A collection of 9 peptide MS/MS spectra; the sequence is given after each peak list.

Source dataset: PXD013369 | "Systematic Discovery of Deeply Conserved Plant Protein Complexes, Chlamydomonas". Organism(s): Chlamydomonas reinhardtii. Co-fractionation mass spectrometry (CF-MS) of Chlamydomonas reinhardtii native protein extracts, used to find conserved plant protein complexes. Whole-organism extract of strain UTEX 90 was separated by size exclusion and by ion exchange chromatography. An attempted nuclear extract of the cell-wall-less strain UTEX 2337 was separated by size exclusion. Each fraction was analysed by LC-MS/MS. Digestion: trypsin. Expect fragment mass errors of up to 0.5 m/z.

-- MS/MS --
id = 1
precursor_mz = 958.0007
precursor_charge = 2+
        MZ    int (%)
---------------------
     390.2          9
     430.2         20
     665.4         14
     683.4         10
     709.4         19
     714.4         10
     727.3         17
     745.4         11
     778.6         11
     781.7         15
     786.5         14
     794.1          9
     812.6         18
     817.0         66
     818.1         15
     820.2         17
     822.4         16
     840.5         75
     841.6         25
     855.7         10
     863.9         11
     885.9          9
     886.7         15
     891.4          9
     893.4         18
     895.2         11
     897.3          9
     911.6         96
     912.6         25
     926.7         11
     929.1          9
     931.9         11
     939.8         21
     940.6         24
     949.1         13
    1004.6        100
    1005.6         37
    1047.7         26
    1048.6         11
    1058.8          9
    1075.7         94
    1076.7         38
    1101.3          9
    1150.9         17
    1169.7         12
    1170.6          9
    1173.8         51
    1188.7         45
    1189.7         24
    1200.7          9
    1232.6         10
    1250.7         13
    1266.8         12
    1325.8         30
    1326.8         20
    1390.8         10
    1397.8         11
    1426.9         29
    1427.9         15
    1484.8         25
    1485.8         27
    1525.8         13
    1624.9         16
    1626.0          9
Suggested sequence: SGSGTVTHLAPELFQVGSK, 99%
Modifications: none
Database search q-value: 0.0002
Species: Chlamydomonas reinhardtii
Neutral mass: 1913.987 Da
Peak assignments:
  390.2 b5
  665.4 y6
  709.4 b8-18
  727.3 b8
  778.6 y7
  822.4 b9-18
  840.5 b9
  841.6 b9+i
  911.6 b10
  912.6 b10+i
  949.1 parent-18(2+)
  1004.6 y9
  1005.6 y9+i
  1075.7 y10
  1076.7 y10+i
  1188.7 y11
  1189.7 y11+i
  1250.7 b13
  1325.8 y12
  1326.8 y12+i
  1397.8 b14
  1426.9 y13
  1427.9 y13+i
  1525.8 b15 or y14
  1624.9 b16
  1626.0 b16+i

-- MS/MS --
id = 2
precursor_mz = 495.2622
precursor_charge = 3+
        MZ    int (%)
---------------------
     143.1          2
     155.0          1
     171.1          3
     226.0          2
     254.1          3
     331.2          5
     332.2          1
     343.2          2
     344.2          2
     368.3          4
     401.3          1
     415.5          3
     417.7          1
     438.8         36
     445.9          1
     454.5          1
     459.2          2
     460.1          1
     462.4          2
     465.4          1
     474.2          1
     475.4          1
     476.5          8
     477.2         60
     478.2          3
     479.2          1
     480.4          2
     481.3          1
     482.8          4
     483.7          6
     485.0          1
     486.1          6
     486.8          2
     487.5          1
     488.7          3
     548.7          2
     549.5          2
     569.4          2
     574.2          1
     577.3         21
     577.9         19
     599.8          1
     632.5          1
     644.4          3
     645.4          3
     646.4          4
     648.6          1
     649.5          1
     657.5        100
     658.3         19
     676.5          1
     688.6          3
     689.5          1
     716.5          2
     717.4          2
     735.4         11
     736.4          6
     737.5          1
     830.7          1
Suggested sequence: GLC(+57.02)GGYNNFIIKK, 90%
Modifications: carbamidomethylation on C3
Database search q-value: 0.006
Species: Chlamydomonas reinhardtii
Neutral mass: 1482.765 Da
Peak assignments:
  171.1 b2
  331.2 b3
  438.8 y7(2+) or y11(3+)
  577.3 y10(2+)
  657.5 y11(2+)

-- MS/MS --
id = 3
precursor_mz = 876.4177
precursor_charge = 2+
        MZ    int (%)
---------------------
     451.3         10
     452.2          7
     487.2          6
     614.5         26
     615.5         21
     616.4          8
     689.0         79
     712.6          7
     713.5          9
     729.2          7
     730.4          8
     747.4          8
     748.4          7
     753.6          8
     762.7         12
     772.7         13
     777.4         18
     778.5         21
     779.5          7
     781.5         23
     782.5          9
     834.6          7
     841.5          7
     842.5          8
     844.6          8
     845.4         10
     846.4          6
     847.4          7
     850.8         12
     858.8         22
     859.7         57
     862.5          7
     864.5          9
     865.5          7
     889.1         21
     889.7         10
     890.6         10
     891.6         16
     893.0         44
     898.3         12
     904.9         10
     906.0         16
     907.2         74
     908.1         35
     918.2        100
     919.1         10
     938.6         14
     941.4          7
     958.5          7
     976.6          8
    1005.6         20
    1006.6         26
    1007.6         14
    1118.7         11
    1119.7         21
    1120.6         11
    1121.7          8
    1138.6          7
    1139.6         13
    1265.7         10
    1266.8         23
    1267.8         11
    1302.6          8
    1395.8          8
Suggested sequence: NDQEFLDLYYYLR, 99%
Modifications: none
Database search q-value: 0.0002
Species: Chlamydomonas reinhardtii
Neutral mass: 1750.821 Da
Peak assignments:
  451.3 y3
  487.2 b4
  614.5 y4
  689.0 y10-18(2+)
  729.2 b6-18
  730.4 b6-17
  747.4 b6
  777.4 y5
  834.6 a7
  845.4 b7-17
  846.4 b7-17+i
  862.5 b7
  890.6 y6
  958.5 b8-17
  1005.6 y7
  1118.7 y8
  1138.6 b9
  1265.7 y9

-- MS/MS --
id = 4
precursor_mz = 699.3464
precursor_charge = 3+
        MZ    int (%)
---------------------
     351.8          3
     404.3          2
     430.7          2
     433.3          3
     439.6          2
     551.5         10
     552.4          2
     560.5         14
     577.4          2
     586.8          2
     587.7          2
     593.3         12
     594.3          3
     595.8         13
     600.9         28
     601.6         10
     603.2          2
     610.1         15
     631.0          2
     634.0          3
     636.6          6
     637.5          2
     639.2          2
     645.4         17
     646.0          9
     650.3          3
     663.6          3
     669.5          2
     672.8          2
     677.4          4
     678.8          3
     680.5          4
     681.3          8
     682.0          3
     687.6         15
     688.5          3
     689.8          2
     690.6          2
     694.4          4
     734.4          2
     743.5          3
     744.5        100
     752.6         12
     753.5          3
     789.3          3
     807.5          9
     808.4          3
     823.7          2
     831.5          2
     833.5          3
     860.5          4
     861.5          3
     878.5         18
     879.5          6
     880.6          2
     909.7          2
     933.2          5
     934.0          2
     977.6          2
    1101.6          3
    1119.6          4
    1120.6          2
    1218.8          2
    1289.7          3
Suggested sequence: YPAAMSLVANTVALTC(+57.02)NSGR, 90%
Modifications: carbamidomethylation on C16
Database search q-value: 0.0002
Species: Chlamydomonas reinhardtii
Neutral mass: 2095.017 Da
Peak assignments:
  404.3 y7(2+)
  433.3 y4
  551.5 b11-18(2+)
  560.5 b11(2+)
  593.3 y5
  594.3 y5+i
  600.9 b12-18(2+)
  610.1 b12(2+)
  645.4 b13(2+)
  677.4 y6-17
  682.0 y13(2+)
  694.4 y6
  734.4 b7
  743.5 b15-18(2+)
  752.6 b15(2+)
  807.5 y7
  808.4 y7+i
  833.5 b8
  860.5 y8-18
  878.5 y8
  879.5 y8+i
  933.2 b18(2+)
  977.6 y9
  1101.6 b11-18
  1119.6 b11
  1120.6 b11+i
  1218.8 b12
  1289.7 b13

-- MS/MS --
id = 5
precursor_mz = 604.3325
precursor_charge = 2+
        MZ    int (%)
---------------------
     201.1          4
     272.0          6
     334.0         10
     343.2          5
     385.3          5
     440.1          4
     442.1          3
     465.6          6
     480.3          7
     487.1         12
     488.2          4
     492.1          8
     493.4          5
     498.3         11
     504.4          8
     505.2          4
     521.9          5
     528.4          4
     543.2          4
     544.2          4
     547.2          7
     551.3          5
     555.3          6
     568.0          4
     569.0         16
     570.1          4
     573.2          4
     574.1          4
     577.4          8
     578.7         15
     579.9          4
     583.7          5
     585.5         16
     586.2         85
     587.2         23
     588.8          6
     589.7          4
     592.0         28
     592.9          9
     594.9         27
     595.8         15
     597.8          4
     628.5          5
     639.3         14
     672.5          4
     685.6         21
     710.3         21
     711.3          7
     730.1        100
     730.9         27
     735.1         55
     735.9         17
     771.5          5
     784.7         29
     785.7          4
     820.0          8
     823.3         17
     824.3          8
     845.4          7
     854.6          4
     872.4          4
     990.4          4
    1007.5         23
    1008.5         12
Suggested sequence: TVALLAFEDTK, 99%
Modifications: none
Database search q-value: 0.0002
Species: Chlamydomonas reinhardtii
Neutral mass: 1206.650 Da
Peak assignments:
  201.1 b2
  272.0 b3
  385.3 b4
  480.3 b5-18
  492.1 y4
  498.3 b5
  504.4 y9(2+)
  551.3 b6-18
  639.3 y5
  710.3 y6
  711.3 y6+i
  823.3 y7
  824.3 y7+i
  845.4 b8
  1007.5 y9
  1008.5 y9+i

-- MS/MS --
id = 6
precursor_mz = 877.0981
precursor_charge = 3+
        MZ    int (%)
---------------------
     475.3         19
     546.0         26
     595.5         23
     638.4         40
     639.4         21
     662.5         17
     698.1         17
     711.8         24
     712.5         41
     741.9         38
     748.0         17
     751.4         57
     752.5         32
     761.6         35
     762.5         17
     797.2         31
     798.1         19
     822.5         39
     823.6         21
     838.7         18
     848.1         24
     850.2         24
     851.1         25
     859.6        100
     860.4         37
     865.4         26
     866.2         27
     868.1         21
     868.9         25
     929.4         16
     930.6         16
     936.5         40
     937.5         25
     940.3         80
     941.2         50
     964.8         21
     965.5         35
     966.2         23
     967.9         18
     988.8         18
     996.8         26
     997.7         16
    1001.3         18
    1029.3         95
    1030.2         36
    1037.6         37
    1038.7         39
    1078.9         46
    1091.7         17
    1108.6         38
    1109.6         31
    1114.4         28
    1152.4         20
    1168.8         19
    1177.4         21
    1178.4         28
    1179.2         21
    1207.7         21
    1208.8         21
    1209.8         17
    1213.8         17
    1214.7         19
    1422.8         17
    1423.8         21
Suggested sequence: LYLEDMGEDKEVVATNALYAEAGK, 99%
Modifications: none
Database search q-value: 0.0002
Species: Chlamydomonas reinhardtii
Neutral mass: 2628.272 Da
Peak assignments:
  475.3 y5
  595.5 y12-18(2+)
  638.4 y6
  639.4 y6+i
  662.5 b11(2+)
  711.8 b12(2+)
  751.4 y7
  752.5 y7+i
  761.6 b13(2+)
  797.2 b14(2+)
  822.5 y8
  823.6 y8+i
  936.5 y9
  937.5 y9+i
  940.3 b17(2+)
  996.8 b18(2+)
  1037.6 y10
  1108.6 y11
  1109.6 y11+i
  1177.4 y22(2+)
  1178.4 b21(2+)
  1207.7 y12
  1213.8 b22(2+)
  1422.8 b12

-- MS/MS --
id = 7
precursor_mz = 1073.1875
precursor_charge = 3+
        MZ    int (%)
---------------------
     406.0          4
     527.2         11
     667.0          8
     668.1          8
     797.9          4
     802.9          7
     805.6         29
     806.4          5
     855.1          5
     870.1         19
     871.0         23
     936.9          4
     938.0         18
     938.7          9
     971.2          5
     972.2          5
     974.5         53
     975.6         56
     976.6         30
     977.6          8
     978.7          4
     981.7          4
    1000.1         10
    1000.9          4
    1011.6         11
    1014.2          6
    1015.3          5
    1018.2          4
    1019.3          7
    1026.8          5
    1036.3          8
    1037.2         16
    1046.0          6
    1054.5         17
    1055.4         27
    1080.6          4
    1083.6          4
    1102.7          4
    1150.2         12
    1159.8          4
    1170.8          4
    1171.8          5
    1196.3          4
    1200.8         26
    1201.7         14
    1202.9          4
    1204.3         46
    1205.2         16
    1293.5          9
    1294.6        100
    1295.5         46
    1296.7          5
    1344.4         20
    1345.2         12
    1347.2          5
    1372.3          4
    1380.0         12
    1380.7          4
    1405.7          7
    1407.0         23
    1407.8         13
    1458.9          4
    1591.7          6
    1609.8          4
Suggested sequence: WDSAATWTNYANQVPVSGADKDVTLPPGTR, 90%
Modifications: none
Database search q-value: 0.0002
Species: Chlamydomonas reinhardtii
Neutral mass: 3216.541 Da
Peak assignments:
  527.2 y5
  805.6 y16(2+)
  855.1 y17(2+)
  974.5 b18(2+)
  1011.6 y20(2+)
  1083.6 y10
  1150.2 y22(2+)
  1200.8 y23(2+)
  1293.5 y24(2+)
  1344.4 y25(2+)
  1380.0 y26(2+)
  1458.9 y28(2+)
  1591.7 b14-17
  1609.8 y16

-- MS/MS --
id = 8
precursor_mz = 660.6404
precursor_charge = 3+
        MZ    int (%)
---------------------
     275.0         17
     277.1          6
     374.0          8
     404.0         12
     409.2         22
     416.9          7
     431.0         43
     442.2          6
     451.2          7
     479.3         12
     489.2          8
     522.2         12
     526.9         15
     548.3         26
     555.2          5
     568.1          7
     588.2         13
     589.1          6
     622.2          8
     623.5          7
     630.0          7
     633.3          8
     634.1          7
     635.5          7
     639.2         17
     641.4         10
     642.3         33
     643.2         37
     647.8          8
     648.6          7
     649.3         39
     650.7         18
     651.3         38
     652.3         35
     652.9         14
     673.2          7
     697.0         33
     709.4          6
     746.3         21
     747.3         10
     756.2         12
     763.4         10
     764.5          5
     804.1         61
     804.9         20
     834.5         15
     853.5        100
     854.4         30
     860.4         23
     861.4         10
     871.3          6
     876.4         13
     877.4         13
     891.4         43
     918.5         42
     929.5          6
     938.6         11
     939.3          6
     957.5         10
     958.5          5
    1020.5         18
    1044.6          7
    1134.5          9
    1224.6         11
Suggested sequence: NC(+57.02)VDVDEC(+57.02)QPGAILPHR, 99%
Modifications: carbamidomethylation on C2 and carbamidomethylation on C8
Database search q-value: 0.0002
Species: Chlamydomonas reinhardtii
Neutral mass: 1978.899 Da
Peak assignments:
  275.0 b2
  374.0 b3
  409.2 y3
  431.0 y8(2+)
  489.2 b4
  522.2 y4
  588.2 b5
  589.1 b5+i
  635.5 y5
  639.2 y11(2+)
  673.2 b12(2+)
  697.0 y12(2+)
  746.3 y13(2+) or y7-17
  763.4 y7
  764.5 y7+i
  804.1 y14(2+)
  853.5 y15(2+)
  860.4 y8
  861.4 y8+i

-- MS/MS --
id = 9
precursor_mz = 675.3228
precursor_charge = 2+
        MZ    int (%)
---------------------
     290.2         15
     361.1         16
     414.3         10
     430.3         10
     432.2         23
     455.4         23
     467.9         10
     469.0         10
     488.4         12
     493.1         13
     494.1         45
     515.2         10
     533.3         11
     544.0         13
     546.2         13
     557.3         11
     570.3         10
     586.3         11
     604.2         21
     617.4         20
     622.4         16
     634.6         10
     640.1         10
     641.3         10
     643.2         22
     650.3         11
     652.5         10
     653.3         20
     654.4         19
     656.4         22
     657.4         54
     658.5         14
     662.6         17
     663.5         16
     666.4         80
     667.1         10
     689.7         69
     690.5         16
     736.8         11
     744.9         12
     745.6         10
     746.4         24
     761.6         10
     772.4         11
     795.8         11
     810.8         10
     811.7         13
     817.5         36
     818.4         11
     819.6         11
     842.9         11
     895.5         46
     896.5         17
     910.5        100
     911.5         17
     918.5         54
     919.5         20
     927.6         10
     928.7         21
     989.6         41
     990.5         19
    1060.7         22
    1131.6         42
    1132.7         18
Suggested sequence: AM(+15.99)AAATAEEAELR, 99%
Modifications: oxidation on M2
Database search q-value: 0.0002
Species: Chlamydomonas reinhardtii
Neutral mass: 1348.631 Da
Peak assignments:
  290.2 b3
  361.1 b4
  414.3 b5-18
  432.2 b5
  488.4 y4
  515.2 b6-18
  533.3 b6
  586.3 b7-18
  617.4 y5
  640.1 y12(2+)
  666.4 parent-18(2+)
  746.4 y6
  817.5 y7
  818.4 y7+i
  918.5 y8
  919.5 y8+i
  989.6 y9
  990.5 y9+i
  1060.7 y10
  1131.6 y11
  1132.7 y11+i